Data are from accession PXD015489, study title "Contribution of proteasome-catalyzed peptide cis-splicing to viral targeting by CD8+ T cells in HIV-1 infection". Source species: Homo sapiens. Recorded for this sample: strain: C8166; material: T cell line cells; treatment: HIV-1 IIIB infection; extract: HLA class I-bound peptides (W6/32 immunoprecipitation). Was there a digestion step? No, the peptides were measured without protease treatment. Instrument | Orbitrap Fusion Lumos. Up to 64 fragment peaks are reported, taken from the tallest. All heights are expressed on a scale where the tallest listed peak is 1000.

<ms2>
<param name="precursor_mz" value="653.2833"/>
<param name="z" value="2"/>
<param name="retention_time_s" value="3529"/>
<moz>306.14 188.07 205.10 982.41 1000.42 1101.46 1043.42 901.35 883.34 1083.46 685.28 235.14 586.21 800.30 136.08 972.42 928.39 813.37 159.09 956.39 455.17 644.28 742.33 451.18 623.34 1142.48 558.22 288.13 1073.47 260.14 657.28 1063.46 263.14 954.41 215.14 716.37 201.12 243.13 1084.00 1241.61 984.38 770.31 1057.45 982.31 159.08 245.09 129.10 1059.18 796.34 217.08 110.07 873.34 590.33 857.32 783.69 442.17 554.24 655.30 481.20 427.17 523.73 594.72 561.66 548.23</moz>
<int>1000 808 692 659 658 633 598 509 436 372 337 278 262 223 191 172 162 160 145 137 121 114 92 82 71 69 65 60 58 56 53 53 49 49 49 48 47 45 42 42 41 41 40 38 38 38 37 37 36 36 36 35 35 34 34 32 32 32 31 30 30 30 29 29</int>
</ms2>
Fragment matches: 205.10 (y1 +W), 306.14 (y2 +T), 455.17 (b4), 586.21 (b5 +M), 685.28 (b6 +V), 800.30 (b7 +D), 901.35 (b8 +T), 451.18 (b8^2), 1000.42 (b9 +V), 1101.46 (b10 +T), 288.13 (y2-H2O), 883.34 (b8-H2O), 442.17 (b8-H2O^2), 982.41 (b9-H2O), 1083.46 (b10-H2O), 159.08 (a2), 427.17 (a4), 558.22 (a5), 657.28 (a6), 972.42 (a9), 1073.47 (a10), 644.28 (p-H2O^2), 201.12 (internal TV), 217.08 (internal DT), 110.07 (imm(H)), 159.09 (imm(W))
Rank 1: GEMHMVDTVTW (confident, 99%)
Mods: none
Theoretical neutral mass: 1304.5529 Da
Bond coverage: 7 of 10
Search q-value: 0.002
Source protein: Protein-serine O-palmitoleoyltransferase porcupine (PORCN, Q9H237)
Protein positions: 110-120
Species: Homo sapiens
Measured neutral mass: 1304.552 Da
Order not fixed by the main ion series: G1-H4